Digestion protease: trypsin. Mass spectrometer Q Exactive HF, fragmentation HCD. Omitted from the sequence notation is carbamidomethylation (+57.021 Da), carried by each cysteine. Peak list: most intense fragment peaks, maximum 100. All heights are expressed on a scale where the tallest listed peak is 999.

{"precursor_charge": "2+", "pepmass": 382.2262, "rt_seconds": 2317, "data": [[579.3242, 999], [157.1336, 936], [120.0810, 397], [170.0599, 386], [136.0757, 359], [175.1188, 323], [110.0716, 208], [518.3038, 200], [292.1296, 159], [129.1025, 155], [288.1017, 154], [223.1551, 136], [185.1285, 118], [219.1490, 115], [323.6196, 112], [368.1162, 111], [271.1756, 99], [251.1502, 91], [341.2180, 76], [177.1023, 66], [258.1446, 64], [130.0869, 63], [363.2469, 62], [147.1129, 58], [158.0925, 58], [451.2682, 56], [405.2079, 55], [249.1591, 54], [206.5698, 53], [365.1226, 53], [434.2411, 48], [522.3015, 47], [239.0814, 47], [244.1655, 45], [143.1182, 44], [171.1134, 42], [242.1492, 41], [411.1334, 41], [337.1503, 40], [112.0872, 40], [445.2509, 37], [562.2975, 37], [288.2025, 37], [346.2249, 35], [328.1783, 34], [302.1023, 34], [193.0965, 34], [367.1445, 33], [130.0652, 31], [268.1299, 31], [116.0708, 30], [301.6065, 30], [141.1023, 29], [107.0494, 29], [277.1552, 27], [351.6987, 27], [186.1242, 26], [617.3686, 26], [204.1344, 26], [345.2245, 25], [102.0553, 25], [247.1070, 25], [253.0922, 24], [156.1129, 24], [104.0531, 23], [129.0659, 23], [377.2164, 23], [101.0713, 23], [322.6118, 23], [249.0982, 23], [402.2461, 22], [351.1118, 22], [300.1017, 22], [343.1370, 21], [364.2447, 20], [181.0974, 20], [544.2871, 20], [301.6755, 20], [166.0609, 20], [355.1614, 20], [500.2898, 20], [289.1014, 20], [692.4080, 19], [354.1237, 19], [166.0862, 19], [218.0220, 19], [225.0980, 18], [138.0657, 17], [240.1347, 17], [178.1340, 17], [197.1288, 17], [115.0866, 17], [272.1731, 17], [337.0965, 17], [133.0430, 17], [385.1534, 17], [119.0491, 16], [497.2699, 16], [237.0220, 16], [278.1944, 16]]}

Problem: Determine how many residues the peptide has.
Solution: Residues: 7.

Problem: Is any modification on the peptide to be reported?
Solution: No, none.

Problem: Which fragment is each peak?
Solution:
101.0713: internal-GA-28
112.0872: immonium R-17
129.0659: internal-GA
136.0757: immonium Y
143.1182: internal-IG-28
157.1336: a2
158.0925: y1-17
171.1134: internal-IG
175.1188: y1
185.1285: b2
242.1492: b3
249.1591: internal-YI-28
271.1756: y2-17
277.1552: internal-YI
288.2025: y2
292.1296: internal-GAY
434.2411: y3-17
451.2682: y3
522.3015: y4
562.2975: y5-17
579.3242: y5
692.4080: y6

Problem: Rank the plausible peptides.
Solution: AIGAYIR
How sure: 0.99

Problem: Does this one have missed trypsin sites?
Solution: None.